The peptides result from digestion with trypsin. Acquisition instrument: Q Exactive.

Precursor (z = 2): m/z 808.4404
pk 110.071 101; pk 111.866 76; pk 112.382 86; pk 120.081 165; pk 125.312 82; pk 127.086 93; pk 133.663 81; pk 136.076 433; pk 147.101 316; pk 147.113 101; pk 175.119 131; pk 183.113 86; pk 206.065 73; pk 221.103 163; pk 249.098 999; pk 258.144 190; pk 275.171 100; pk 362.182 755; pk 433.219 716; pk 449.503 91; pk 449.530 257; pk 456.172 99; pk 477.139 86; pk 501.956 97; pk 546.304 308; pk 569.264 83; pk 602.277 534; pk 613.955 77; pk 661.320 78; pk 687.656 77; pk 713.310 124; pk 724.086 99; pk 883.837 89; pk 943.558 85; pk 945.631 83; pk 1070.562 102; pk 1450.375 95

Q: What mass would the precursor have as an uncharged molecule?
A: Multiplying (m/z − 1.00728) by 2 gives a neutral mass of 1614.866 Da.

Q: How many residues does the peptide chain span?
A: Length: 14 residues.

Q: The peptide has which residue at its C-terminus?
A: It is lysine (K).

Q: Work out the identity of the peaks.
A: 147.113 (y1 +K), 275.171 (y2 +Q), 602.277 (y5 +PDD), 1070.562 (y9), 249.098 (b2 +[Gln->pyro-Glu]-QH), 362.182 (b3 +L), 433.219 (b4 +A), 546.304 (b5 +L), 258.144 (y2-NH3), 713.310 (y6-H2O), 221.103 (a2), 456.172 (int. PDDQ), 110.071 (imm(H))

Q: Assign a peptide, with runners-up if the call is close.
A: [Gln->pyro-Glu]-QHLALLLLEPDDQK
Assignment confidence: 99%
Lower-ranked matches: none close

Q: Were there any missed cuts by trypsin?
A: The peptide contains none.

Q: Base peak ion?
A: The identity of the m/z 249.098 peak is b2: the first 2 residues (QH), charge 1+.

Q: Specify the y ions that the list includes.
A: y1, y2, y5 and y9.

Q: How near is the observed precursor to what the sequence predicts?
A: Error in ppm: +2.8 (calculated m/z 808.4381).